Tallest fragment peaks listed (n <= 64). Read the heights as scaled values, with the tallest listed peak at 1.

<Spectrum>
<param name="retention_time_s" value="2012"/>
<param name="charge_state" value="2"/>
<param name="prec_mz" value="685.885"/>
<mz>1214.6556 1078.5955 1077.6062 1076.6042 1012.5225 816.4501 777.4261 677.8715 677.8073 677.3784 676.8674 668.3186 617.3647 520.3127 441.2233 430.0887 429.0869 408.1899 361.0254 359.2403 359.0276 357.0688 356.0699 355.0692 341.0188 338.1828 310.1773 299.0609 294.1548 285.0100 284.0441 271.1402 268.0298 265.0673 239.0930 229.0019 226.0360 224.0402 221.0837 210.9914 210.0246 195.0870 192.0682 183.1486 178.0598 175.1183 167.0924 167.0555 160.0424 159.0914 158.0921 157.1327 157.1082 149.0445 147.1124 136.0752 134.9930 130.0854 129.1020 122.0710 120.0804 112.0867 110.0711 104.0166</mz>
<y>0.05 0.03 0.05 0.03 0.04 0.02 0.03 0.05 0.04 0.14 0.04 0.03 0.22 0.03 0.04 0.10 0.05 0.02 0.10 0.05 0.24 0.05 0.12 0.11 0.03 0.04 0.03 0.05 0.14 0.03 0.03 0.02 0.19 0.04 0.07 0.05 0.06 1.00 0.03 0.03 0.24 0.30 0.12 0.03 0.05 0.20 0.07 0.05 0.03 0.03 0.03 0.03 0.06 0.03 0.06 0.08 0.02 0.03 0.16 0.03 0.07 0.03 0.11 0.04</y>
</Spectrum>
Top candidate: GHVFIAQPPLYK picked at isotope +1 (prob. 0.90)
Molecular formula: C67H100N16O15
Theoretical neutral mass: 1368.7554 Da
Cleavages seen: 8 of 11
Residues the ladder does not order: G1-H2, A6-Q7, P9-L10
Peak labels:
- 110.0711: immonium H
- 120.0804: immonium F
- 129.1020: y1-H2O
- 130.0854: y1-NH3
- 136.0752: immonium Y
- 147.1124: y1
- 167.0924: a2
- 195.0870: b2
- 294.1548: b3
- 310.1773: y2
- 441.2233: b4
- 520.3127: y4
- 617.3647: y5
- 676.8674: precursor-NH3(2+)
- 816.4501: y7
- 1076.6042: y9
- 1077.6062: y9 isotope

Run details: Protein cleavage by trypsin. The instrument was Q Exactive HF.